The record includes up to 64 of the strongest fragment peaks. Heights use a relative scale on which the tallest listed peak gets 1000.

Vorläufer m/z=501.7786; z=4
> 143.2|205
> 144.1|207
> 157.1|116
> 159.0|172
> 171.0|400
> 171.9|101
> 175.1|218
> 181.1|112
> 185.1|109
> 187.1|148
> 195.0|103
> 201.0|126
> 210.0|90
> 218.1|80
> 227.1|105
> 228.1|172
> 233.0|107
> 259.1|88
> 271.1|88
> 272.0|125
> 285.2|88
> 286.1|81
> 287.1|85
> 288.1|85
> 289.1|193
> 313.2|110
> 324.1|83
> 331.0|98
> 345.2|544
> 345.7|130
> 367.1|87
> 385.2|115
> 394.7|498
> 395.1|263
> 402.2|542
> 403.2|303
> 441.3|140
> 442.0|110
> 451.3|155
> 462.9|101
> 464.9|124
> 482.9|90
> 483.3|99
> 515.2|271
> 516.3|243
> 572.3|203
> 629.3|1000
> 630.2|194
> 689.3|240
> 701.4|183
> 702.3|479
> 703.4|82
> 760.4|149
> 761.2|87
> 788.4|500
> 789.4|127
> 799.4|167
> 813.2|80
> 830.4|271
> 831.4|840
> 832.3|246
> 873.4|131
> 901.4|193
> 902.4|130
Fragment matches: y1 +R 175.1 | y2 +N 289.1 | y3 +I 402.2 | y4 +L 515.2 | y5 +G 572.3 | y6 +G 629.3 | y8 +GL 799.4 | b6 689.3 | b6(2+) 345.2 | b7 +V 788.4 | b7(2+) 394.7 | b8 +I 901.4 | b8(2+) 451.3 | y1-H2O 157.1 | y2-H2O 271.1 | y3-NH3 385.2 | a7 760.4 | y6+i 630.2 | b7+i 789.4 | b8+i 902.4
Sequence: HRPQVAVIC(cam)GSGLGGLINR
Posterior probability: 0.99
Mass error: +0.3 ppm
Intensity explained: 44%
Bond coverage: 10 of 18
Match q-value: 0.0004
Stretches of unproven order: H1-A6, C9-S11, G12-L13

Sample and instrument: enzyme=trypsin. Fragmented using HCD. Fragments were measured at unit resolution, so match them within 0.5 m/z.